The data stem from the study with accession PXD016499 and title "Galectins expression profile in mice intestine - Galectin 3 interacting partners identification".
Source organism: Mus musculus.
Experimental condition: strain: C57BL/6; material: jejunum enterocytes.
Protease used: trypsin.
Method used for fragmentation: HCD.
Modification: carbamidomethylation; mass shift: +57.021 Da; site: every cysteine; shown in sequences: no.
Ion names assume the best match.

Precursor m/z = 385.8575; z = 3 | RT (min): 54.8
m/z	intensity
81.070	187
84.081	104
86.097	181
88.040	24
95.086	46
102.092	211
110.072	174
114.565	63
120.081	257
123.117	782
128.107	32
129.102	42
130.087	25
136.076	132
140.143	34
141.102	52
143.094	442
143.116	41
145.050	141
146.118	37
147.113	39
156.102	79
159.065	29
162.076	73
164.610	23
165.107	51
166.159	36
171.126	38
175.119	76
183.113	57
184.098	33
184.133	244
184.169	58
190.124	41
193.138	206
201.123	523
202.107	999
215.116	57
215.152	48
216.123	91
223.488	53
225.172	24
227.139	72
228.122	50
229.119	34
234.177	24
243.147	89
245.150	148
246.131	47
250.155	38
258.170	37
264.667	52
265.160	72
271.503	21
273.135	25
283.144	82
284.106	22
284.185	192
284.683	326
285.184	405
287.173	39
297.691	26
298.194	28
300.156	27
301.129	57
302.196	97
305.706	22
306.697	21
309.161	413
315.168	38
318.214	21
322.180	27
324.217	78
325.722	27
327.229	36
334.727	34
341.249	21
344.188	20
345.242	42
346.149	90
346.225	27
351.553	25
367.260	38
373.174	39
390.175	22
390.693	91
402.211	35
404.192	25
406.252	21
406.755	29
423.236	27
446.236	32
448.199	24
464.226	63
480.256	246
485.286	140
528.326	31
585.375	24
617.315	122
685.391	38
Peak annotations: y1 +R (175.119); y3 +TF (423.236); y4 +G (480.256); y5 +H (617.315); y5++ (309.161); y6++ +Y (390.693); y7++ +F (464.226); b2 +DL (229.119); y5-H2O++ (300.156); a1 (88.040); a2 (201.123); int. FYH (448.199); imm(L/I) (86.097); imm(H) (110.072); imm(F) (120.081); imm(Y) (136.076)
Rank 1: DLFYHGTFR [0.99]
Mods: none | Precursor mass error: -0.2 ppm | Explained intensity: 24% | Cleavages seen: 6 of 8 | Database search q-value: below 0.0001 | Source protein: Lactase/phlorizin hydrolase (Lct, F8VPT3) | Protein positions: 899-907 | Measured neutral mass: 1154.551 Da